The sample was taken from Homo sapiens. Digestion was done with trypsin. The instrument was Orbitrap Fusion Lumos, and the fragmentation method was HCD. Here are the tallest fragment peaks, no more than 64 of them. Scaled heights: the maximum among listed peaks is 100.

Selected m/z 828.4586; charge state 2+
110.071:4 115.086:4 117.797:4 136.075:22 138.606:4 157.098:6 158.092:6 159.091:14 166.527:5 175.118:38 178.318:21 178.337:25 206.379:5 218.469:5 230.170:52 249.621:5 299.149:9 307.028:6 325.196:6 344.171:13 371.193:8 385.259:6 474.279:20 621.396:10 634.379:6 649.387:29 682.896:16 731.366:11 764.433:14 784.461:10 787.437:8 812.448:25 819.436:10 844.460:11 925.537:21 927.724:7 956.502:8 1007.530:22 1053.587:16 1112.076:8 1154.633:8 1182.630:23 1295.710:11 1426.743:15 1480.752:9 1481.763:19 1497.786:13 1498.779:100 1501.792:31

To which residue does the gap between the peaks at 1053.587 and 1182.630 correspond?
Observed 129.043, residue mass 129.043, matched to glutamate (E).

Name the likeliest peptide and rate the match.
{"GAYK[TMT6plex]YIQELWR": "99%"}

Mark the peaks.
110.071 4 none
115.086 4 none
117.797 4 none
136.075 22 imm. Y
138.606 4 none
157.098 6 none
158.092 6 y1-NH3+
159.091 14 imm. W
166.527 5 none
175.118 38 y1+
178.318 21 none
178.337 25 none
206.379 5 none
218.469 5 none
230.170 52 tag ion
249.621 5 none
299.149 9 none
307.028 6 none
325.196 6 none
344.171 13 y2-NH3+
371.193 8 internal-IQE
385.259 6 none
474.279 20 y3+
621.396 10 none
634.379 6 none
649.387 29 b4+
682.896 16 y8++
731.366 11 none
764.433 14 y9++
784.461 10 none
787.437 8 none
812.448 25 b5+
819.436 10 none
844.460 11 y6+
925.537 21 b6+
927.724 7 none
956.502 8 none
1007.530 22 y7+
1053.587 16 b7+
1112.076 8 none
1154.633 8 a8+
1182.630 23 b8+
1295.710 11 b9+
1426.743 15 none
1480.752 9 none
1481.763 19 none
1497.786 13 none
1498.779 100 none
1501.792 31 none

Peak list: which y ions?
y1, y3, y6, y7, y8 and y9.

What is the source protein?
Large ribosomal subunit protein eL15 (RPL15, P61313), residues 2 to 12.